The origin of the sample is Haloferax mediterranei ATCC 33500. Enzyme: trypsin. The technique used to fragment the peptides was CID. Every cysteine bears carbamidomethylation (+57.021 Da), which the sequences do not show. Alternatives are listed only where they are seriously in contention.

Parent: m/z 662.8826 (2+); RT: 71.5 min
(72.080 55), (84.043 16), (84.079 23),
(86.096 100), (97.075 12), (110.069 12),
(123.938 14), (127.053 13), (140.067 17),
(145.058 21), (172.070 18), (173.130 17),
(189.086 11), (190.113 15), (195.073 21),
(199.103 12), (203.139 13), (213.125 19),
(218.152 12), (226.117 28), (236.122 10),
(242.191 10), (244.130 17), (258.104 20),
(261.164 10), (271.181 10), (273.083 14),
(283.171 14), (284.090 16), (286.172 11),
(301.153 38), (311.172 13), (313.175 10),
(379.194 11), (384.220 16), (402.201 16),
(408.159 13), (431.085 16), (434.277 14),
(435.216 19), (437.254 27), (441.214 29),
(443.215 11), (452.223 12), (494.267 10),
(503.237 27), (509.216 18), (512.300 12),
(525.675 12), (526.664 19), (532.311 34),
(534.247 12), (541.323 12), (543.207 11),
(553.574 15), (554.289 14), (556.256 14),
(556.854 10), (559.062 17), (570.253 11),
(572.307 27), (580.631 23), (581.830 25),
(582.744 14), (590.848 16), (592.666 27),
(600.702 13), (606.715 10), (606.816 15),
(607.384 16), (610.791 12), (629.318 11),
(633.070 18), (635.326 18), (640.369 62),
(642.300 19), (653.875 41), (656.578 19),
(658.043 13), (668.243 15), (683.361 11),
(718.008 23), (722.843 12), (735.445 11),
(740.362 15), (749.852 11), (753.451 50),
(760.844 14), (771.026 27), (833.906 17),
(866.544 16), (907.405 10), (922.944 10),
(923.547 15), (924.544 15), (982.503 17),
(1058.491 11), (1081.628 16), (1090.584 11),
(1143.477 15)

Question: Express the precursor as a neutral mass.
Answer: Take the m/z, subtract 1.00728, multiply what remains by 2, and you get 1323.751 Da.

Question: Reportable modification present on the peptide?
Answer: Yes, record carbamylation on the N-terminus.

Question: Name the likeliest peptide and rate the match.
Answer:
1. (carb)-TVGTGILPPEVAK (0.85)

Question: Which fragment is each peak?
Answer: 218.152 y2 | 640.369 y6 | 753.451 y7 | 866.544 y8 | 923.547 y9 | 1081.628 y11 | 541.323 y11(2+) | 590.848 y12(2+) | 145.058 b1 | 244.130 b2 | 301.153 b3 | 402.201 b4 | 572.307 b6 | 735.445 y7-18 | 532.311 y11-18(2+) | 226.117 b2-18 | 441.214 b5-18 | 554.289 b6-18 | 653.875 precursor-18(2+) | 72.080 imm. V | 86.096 imm. L/I | 924.544 y9 isotope